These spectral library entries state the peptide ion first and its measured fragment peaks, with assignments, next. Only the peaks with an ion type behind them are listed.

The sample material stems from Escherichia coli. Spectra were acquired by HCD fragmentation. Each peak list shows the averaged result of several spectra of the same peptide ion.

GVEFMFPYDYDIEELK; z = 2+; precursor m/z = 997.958
(102.055 8) <imm(E)>
(104.053 10) <imm(M)>
(120.081 21) <imm(F)>
(129.102 40) <a2>
(130.086 6) <y1-NH3>
(136.076 11) <imm(Y)>
(147.113 13) <y1>
(157.097 47) <b2>
(249.124 9) <int. EF-CO>
(260.197 7) <y2>
(277.118 21) <int. EF>
(286.139 44) <b3>
(376.147 12) <int. PYD>
(390.144 11) <int. EFM-H2O>
(405.214 9) <a4>
(408.156 9) <int. EFM>
(433.208 23) <b4>
(536.255 13) <a5>
(564.249 14) <b5>
(631.371 22) <y5>
(642.803 11) <y10²⁺>
(746.396 9) <y6>
(767.322 9) <int. PYDYDI>
(909.455 17) <y7>
(1024.485 11) <y8>
(1187.539 9) <y9>
(1284.601 100) <y10>
(1431.668 35) <y11>
(1562.711 10) <y12>
Probability: 99%